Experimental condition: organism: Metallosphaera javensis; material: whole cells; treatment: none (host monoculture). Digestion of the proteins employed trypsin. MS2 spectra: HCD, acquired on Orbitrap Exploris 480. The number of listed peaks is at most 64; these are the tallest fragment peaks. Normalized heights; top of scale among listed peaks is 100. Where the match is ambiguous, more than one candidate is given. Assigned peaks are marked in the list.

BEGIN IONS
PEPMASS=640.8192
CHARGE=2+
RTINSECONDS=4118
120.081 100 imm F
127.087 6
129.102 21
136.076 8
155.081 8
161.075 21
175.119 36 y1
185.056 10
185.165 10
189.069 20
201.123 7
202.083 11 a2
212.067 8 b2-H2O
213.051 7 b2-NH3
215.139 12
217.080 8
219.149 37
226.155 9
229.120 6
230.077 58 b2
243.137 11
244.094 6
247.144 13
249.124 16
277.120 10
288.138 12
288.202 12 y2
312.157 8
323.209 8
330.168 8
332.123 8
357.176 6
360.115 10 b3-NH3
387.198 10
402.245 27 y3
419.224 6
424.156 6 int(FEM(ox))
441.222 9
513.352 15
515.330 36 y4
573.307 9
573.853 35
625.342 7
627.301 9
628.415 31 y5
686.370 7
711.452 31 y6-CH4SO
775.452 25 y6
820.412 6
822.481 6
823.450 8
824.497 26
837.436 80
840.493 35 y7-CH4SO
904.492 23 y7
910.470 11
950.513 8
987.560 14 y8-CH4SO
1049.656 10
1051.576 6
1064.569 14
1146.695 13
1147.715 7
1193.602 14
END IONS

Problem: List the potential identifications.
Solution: DNFEM(ox)IINLR 0.99

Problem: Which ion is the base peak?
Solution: The ion at m/z 120.081 is imm F, corresponding to the immonium ion of phenylalanine.